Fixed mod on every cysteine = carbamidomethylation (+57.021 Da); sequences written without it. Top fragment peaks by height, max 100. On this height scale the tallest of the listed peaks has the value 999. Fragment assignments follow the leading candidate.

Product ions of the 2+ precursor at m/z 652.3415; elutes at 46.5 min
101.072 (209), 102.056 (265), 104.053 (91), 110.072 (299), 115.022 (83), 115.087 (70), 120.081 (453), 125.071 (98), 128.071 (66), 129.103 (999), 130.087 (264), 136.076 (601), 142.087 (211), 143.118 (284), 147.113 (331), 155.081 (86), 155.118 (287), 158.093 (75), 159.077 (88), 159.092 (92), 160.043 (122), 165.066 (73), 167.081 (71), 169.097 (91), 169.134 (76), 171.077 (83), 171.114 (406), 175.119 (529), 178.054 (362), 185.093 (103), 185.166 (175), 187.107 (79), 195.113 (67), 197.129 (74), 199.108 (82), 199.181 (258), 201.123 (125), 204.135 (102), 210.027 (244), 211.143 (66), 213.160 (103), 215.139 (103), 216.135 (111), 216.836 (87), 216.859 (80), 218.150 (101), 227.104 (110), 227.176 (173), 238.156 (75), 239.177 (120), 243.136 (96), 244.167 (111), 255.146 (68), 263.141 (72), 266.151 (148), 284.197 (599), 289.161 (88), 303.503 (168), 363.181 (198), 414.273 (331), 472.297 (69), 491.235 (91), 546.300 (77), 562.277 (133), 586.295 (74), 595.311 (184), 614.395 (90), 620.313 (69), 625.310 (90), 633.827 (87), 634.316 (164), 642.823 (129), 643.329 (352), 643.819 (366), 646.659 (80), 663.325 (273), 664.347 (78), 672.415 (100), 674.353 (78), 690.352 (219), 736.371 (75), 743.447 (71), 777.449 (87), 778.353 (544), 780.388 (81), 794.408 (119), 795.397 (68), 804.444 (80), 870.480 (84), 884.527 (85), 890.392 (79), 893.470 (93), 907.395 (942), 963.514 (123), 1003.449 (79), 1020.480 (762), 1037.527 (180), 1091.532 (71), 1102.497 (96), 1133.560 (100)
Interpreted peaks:
mz,ion
175.119,y1 +R
363.181,y3 +GM
491.235,y4 +Q
562.277,y5 +A
663.325,y6 +T
778.353,y7 +D
907.395,y8 +E
1020.480,y9 +L
1133.560,y10 +I
171.114,b2 +GI
284.197,b3 +I
158.093,y1-NH3
1003.449,y9-NH3
143.118,a2
643.329,p-H2O++
643.819,p-NH3++
101.072,Imm-Q
102.056,Imm-E
104.053,Imm-M
Top hit: GIILEDTAQGMR [secure, 99%]
Calculated monoisotopic mass: 1302.6602 Da
Matched intensity: 36%
Bond coverage: 9 of 11
Stretches of unproven order: G1-I2, G10-M11

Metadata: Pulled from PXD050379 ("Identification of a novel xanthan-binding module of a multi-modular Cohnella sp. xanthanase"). Origin (species): Cohnella sp. Proteins were cut into peptides with trypsin. Tandem mass spectra were obtained on Q Exactive HF by means of HCD fragmentation.